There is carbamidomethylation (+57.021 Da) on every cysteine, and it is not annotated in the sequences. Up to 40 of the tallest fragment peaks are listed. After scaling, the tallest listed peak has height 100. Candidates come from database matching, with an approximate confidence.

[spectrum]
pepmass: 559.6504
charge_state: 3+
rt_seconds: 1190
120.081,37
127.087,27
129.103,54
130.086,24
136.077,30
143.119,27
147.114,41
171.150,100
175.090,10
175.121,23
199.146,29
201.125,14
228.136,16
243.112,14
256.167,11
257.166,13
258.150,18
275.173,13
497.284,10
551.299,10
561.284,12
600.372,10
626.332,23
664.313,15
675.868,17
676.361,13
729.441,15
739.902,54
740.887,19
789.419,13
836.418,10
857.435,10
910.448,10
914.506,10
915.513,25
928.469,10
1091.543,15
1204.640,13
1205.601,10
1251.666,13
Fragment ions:
* 129.103 = y1-H2O
* 130.086 = y1-NH3
* 136.077 = Imm-Y
* 147.114 = y1
* 171.150 = a2
* 199.146 = b2
* 228.136 = internal VGA
* 256.167 = b3
* 258.150 = y2-NH3
* 275.173 = y2
* 626.332 = y11++
* 675.868 = y12++
* 739.902 = y14++
* 1251.666 = y11
Peptide candidates: {"VVGAVGSDEK(me)VAYLQK": "long shot, 20%", "VVGAVGSDE(me)KVAYLQK": "long shot, 10%", "VVGAVGSD(me)EKVAYLQK": "long shot, 5%"}
Neutral mass: 1675.929 Da

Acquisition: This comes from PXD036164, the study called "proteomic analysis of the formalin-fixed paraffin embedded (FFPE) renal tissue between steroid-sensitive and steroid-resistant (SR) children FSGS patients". Organism: Homo sapiens. Conditions of this sample: material: kidney biopsy, formalin-fixed paraffin-embedded; clinical group: focal segmental glomerulosclerosis (children). Digestion was done with trypsin. How were the spectra acquired? On Q Exactive HF, using HCD.